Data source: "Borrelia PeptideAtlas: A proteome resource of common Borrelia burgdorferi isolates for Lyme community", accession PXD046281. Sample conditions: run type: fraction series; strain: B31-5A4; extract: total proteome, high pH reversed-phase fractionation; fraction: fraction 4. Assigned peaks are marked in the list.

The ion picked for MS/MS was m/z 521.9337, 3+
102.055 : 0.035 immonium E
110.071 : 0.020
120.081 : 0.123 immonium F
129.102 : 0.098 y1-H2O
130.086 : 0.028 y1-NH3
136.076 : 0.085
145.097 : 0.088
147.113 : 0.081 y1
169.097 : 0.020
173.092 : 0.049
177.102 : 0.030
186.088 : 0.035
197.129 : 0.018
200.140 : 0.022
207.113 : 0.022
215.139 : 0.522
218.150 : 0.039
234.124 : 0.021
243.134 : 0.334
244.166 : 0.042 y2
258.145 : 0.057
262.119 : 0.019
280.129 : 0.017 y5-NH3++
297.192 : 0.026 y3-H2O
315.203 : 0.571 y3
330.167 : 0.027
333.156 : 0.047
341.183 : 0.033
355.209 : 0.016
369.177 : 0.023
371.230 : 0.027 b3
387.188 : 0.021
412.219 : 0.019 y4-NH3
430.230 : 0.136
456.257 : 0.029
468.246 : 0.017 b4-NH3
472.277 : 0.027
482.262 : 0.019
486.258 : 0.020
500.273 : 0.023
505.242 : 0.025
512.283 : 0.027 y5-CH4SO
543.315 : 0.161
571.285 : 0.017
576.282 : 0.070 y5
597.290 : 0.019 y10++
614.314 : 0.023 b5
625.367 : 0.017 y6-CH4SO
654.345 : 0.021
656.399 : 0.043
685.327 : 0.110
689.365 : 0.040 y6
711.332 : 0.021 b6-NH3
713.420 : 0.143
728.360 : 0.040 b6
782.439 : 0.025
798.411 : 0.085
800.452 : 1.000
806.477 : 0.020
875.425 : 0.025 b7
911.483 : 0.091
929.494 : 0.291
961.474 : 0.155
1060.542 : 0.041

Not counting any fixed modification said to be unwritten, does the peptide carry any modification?
Yes, this peptide has oxidation on M9.

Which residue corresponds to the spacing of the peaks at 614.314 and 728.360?
Measured gap 114.046 versus residue mass 114.043: a match to asparagine (N).

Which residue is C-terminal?
Lysine [K].

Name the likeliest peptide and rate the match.
KLENENFLM[+15.9949]NAPK
Posterior probability: 99%